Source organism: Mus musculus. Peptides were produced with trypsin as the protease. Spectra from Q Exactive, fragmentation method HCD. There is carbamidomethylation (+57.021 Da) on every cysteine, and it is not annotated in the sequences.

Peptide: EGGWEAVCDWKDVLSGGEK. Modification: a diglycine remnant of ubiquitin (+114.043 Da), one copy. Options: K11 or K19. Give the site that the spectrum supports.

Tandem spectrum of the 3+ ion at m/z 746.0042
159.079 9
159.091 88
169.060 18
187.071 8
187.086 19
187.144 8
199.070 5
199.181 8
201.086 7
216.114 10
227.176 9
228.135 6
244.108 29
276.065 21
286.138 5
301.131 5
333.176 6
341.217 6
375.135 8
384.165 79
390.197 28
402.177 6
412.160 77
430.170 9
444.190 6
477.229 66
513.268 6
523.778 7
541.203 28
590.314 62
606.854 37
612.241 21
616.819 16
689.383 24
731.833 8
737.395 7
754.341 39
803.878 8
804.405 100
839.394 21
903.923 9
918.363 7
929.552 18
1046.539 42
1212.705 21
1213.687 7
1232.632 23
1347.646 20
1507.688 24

The ions y5 at 477.229, y6 at 590.314 and y8 at 804.405 fit K11 and not K19. Result: site K11, EGGWEAVCDWK(gg)DVLSGGEK.

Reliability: firm, 99%
What each peak is:
* 333.176 = y3
* 390.197 = y4
* 477.229 = y5
* 590.314 = y6
* 689.383 = y7
* 804.405 = y8
* 1046.539 = y9
* 523.778 = y9^2+
* 1232.632 = y10
* 616.819 = y10^2+
* 1347.646 = y11
* 1507.688 = y12
* 754.341 = y12^2+
* 803.878 = y13^2+
* 839.394 = y14^2+
* 903.923 = y15^2+
* 187.071 = b2
* 430.170 = b4
* 187.086 = y4-17^2+
* 169.060 = b2-18
* 412.160 = b4-18
* 541.203 = b5-18
* 612.241 = b6-18
* 159.079 = a2
* 402.177 = a4
* 201.086 = internal EA
* 216.114 = internal GW-28
* 244.108 = internal GW
* 276.065 = internal CD
* 301.131 = internal GGW
* 375.135 = internal VCD
* 444.190 = internal GWEA
* 159.091 = imm W